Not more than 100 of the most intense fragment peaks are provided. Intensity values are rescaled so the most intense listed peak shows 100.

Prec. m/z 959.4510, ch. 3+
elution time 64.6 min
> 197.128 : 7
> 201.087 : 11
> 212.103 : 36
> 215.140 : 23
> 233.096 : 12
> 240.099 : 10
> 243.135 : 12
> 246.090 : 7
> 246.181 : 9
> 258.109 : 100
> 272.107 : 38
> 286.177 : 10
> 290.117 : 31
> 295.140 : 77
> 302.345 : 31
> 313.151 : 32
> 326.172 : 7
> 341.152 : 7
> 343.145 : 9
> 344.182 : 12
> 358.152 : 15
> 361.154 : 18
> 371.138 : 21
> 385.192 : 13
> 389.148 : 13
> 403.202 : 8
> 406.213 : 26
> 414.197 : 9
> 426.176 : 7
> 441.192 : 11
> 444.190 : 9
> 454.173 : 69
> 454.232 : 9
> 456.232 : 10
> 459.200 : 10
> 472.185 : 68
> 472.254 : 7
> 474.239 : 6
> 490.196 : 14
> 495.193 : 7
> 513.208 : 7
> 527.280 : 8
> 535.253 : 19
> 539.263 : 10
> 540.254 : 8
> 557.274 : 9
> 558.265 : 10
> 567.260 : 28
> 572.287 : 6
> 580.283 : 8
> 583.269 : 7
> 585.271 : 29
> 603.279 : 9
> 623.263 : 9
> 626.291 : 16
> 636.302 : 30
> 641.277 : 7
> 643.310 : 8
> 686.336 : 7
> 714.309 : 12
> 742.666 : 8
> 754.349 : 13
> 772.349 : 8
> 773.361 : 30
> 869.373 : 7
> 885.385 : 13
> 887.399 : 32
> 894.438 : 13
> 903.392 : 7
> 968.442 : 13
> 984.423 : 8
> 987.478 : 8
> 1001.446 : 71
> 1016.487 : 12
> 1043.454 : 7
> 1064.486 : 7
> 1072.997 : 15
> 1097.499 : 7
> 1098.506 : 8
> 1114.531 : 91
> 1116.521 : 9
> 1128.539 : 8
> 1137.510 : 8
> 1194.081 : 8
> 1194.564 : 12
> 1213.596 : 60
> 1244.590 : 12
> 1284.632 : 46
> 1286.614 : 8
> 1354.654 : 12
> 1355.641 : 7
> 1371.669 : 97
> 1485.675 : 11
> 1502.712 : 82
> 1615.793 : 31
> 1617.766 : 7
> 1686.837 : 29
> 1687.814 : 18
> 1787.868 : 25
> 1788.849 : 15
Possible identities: {"EAGMTLENGWTALMSAVLNNHTEC[Carbamidomethyl]VK": "99%"}
Mass error: +0.3 ppm; Share of listed intensity explained: 68%; Bond coverage: 22 of 25; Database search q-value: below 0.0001; Precursor neutral mass: 2875.331 Da; Residues whose order the peaks leave open: E1-A2, N8-G9, V25-K26
Assignments: 258.109 (b3), 1371.669 (y12), 1114.531 (y9), 1502.712 (y13), 1001.446 (y8), 472.185 (b5-H2O), 1213.596 (y10), 1284.632 (y11), 272.107 (internal GMT-H2O), 887.399 (y7), 1615.793 (y14), 290.117 (internal GMT), 636.302 (y5), 773.361 (y6), 1686.837 (y15), 585.271 (b6-H2O), 406.213 (y3), 1787.868 (y16), 215.140 (internal TL), 371.138 (b4-H2O), 535.253 (y4), 361.154 (a4), 358.152 (internal NGW), 1072.997 (y19++), 490.196 (b5), 389.148 (b4), 885.385 (b9-H2O), 894.438 (y16++), 233.096 (internal MT), 714.309 (b7-H2O), 344.182 (internal TLE), 1354.654 (y12-NH3), 1244.590 (y22++), 243.135 (internal LE), 201.087 (b2), 1485.675 (y13-NH3), 459.200 (internal NGWT), 240.099 (b3-H2O), 286.177 (internal TAL), 246.181 (y2), 414.197 (internal LENG), 603.279 (b6), 1128.539 (y20-H2O++), 1194.081 (y21++), 1098.506 (y9-NH3 13C), 403.202 (internal GMTL), 987.478 (y17++), 984.423 (y8-NH3), 1064.486 (y19-NH3++), 686.336 (y12++), 326.172 (internal TLE-H2O), 903.392 (b9), 1097.499 (y9-NH3), 472.254 (internal WTAL), 197.128 (internal TL-H2O)

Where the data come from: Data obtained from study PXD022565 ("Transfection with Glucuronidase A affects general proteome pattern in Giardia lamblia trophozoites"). Sample from Giardia duodenalis assemblage B. Conditions of this sample: strain: WBC6; material: trophozoites; genotype: wild type (untransfected); medium: modified TYI-S-33. Proteolytic enzyme: trypsin. The fragmentation method was HCD, and the measurements were made on Q Exactive HF.